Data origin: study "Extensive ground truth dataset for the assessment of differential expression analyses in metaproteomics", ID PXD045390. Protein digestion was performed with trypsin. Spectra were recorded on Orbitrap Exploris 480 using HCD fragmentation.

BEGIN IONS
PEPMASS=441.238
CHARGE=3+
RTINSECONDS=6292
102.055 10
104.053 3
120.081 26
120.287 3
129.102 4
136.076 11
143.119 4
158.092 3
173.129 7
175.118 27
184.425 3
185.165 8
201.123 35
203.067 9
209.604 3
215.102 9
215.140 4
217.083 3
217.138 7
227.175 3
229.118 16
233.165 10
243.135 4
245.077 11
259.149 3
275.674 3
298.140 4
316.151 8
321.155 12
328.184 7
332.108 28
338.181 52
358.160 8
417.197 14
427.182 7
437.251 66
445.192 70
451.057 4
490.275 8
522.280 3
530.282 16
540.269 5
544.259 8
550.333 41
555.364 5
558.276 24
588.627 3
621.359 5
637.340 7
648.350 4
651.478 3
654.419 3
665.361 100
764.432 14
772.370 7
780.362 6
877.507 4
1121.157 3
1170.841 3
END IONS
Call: ISDEIVDLVYR (near certain)
Modifications: none | Formula: C59H96N14O20 | Stretches of unproven order: I1-S2
Explained peaks: y1 +R = 175.118, y2 +Y = 338.181, y3 +V = 437.251, y4 +L = 550.333, y5 +D = 665.361, y6 +V = 764.432, y7 +I = 877.507, b2 +IS = 201.123, b3 +D = 316.151, b4 +E = 445.192, b5 +I = 558.276, b7 +VD = 772.370, y1-17 = 158.092, y2-17 = 321.155, b3-18 = 298.140, b4-18 = 427.182, b5-18 = 540.269, a2 = 173.129, a4 = 417.197, a5 = 530.282, internal SD = 203.067, internal VD = 215.102, internal EI-28 = 215.140, internal DE-28 = 217.083, internal DL = 229.118, internal EI = 243.135, internal DE = 245.077, internal IVD = 328.184, internal SDE = 332.108, internal DEI = 358.160, immonium E = 102.055, immonium Y = 136.076